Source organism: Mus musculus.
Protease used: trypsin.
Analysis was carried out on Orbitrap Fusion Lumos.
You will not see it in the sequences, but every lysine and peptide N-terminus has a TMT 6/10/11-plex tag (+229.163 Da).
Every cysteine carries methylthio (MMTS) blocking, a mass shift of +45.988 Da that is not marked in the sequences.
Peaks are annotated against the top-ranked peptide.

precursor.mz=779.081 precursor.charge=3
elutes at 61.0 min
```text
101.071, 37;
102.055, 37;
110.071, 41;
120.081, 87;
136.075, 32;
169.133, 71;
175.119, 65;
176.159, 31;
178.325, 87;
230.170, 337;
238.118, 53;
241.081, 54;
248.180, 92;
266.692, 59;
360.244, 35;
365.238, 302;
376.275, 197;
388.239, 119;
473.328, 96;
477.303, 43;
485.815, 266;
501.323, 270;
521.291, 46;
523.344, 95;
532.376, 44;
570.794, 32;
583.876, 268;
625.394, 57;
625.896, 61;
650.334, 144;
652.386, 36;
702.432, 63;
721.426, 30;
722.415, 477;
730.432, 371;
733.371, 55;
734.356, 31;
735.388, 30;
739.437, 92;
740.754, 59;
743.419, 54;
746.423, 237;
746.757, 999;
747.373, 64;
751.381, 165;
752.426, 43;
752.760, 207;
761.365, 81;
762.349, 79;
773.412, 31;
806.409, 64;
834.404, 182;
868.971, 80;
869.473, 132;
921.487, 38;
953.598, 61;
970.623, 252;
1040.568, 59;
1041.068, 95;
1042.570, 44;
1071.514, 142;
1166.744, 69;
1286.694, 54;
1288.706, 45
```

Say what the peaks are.
y1: 175.12
y2: 532.38
y2++: 266.69
y6: 970.62
y6++: 485.82
y8: 1166.74
y8++: 583.88
b2: 388.24
b3: 501.32
b5: 747.37
b6: 834.40
y6-NH3: 953.60
y6-NH3++: 477.30
y9-H3PO4++: 625.39
y11-H3PO4++: 702.43
y14-H3PO4++: 868.97
b9-H3PO4: 1071.51
a2: 360.24
a3: 473.33
a6: 806.41
precursor-H3PO4+++: 746.42
precursor-NH3+++: 773.41
imm. E: 102.06
cleaved tag: 230.17
y9-H3PO4++ isotope: 625.90
y14-H3PO4++ isotope: 869.47

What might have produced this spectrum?
GTIPCSPGT(ph)PVPIVEKR
Probability correct: 99%

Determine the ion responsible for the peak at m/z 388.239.
The ion b2 accounts for m/z 388.239: the first 2 residues (GT), charge 1+.